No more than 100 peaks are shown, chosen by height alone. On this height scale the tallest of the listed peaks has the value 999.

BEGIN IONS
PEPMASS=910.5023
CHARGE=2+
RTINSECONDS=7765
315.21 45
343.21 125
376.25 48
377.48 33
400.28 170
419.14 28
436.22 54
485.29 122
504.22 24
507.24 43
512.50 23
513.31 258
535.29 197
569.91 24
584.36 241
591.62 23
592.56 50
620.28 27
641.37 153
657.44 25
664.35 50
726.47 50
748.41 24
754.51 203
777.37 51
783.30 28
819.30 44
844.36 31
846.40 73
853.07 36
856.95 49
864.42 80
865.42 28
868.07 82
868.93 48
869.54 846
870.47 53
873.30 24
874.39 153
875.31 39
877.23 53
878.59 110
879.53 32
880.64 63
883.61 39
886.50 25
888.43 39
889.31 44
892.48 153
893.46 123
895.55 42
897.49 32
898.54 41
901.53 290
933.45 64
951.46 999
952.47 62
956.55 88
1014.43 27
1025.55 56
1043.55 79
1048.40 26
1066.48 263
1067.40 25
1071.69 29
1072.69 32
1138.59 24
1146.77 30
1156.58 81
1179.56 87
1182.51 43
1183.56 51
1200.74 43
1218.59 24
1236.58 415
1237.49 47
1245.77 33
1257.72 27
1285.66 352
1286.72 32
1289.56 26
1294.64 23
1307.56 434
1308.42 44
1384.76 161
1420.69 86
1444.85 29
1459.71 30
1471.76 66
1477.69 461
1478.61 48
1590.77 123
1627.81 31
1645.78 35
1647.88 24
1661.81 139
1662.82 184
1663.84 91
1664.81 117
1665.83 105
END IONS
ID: (+229.16)-LGLAGIDSSLEVSSSR - 0.99
Modifications: a TMT 6/10/11-plex tag on the N-terminus
Formula: C74[13C]4H135N20[15N]O28
Monoisotopic mass: 1818.9890 Da
Precursor error: +0.6 ppm
Share of listed intensity explained: 72%
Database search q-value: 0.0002
Source protein: Mediator of RNA polymerase II transcription subunit 13-like (MED13L, Q71F56)
Location: 508-523
Measured neutral mass: 1818.990 Da
Stretches of unproven order: none
Marked peaks:
a1	315.21
b1	343.21
b2	400.28
y4-NH3	419.14
y4	436.22
a3	485.29
b3	513.31
y5	535.29
b4	584.36
b5	641.37
y6	664.35
a6	726.47
b6	754.51
y7	777.37
y8-H2O	846.40
y8	864.42
y8 M+1	865.42
b7	869.54
b7 M+1	870.47
prec-H2O²⁺	901.53
y9-H2O	933.45
y9	951.46
y9 M+1	952.47
b8	956.55
b9-H2O	1025.55
b9	1043.55
y10-H2O	1048.40
y10	1066.48
y10 M+1	1067.40
b10-H2O	1138.59
b10	1156.58
y11	1179.56
y12-H2O	1218.59
y12	1236.58
y12 M+1	1237.49
a11	1257.72
b11	1285.66
b11 M+1	1286.72
y13-H2O	1289.56
y13	1307.56
y13 M+1	1308.42
b12	1384.76
y14	1420.69
y15-H2O	1459.71
b13	1471.76
y15	1477.69
y15 M+1	1478.61
b15-H2O	1627.81
b15	1645.78

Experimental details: Source organism: Homo sapiens. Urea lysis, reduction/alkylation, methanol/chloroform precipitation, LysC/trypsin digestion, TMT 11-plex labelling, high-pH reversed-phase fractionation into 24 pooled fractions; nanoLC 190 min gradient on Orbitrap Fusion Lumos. The sample: run type: fraction series; strain: Jurkat; material: cells; health: T-cell acute lymphoblastic leukemia cell line; time: 4 hours; tmt channels: vehicle (DMSO) x3, ALV1 1 µM, ALV2 1 µM; fraction: 5. Protease: trypsin. Instrument and fragmentation method: Orbitrap Fusion Lumos, CID. Fragment m/z values are accurate only to about 0.5.